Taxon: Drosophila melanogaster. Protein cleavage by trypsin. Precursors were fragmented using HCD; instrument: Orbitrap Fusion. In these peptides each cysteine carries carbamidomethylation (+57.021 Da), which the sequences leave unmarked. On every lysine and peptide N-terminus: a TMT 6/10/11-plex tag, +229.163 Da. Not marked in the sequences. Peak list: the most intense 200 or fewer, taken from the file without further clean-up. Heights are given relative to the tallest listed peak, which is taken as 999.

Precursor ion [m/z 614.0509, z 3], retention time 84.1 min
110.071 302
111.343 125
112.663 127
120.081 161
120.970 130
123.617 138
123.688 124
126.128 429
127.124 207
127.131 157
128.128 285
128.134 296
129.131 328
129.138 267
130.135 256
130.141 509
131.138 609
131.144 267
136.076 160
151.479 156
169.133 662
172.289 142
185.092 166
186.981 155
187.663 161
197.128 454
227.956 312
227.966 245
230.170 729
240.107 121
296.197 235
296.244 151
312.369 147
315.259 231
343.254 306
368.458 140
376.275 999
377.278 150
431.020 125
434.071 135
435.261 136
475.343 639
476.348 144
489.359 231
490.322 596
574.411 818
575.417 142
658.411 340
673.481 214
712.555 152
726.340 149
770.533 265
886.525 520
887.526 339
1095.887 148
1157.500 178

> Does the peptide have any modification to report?
No.

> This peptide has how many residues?
Length: 13 residues.

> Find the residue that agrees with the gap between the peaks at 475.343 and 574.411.
A residue mass of 99.068, that of valine (V), matches the observed gap of 99.068.

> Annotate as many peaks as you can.
376.275 -> y1+ +K, 475.343 -> y2+ +V, 574.411 -> y3+ +V, 673.481 -> y4+ +V, 770.533 -> y5+ +P, 343.254 -> b1+ +I, 490.322 -> b2+ +F, 658.411 -> b4+ +PA, 886.525 -> b6+ +LD, 315.259 -> a1+, 169.133 -> int(PV-CO), 185.092 -> int(PS), 197.128 -> int(PV), 296.197 -> int(PVV), 120.081 -> immonium F, 230.170 -> whole tag, 126.128 -> reporter, 127.124 -> reporter, 127.131 -> reporter, 128.128 -> reporter, 128.134 -> reporter, 129.131 -> reporter, 129.138 -> reporter, 130.135 -> reporter, 130.141 -> reporter, 131.138 -> reporter, 131.144 -> reporter, 377.278 -> y1+ 13C, 476.348 -> y2+ 13C, 575.417 -> y3+ 13C, 887.526 -> b6+ 13C

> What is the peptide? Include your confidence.
  IFPALDPSPVVVK 99%

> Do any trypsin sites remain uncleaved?
Count: 0.

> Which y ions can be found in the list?
y1, y2, y3, y4 and y5.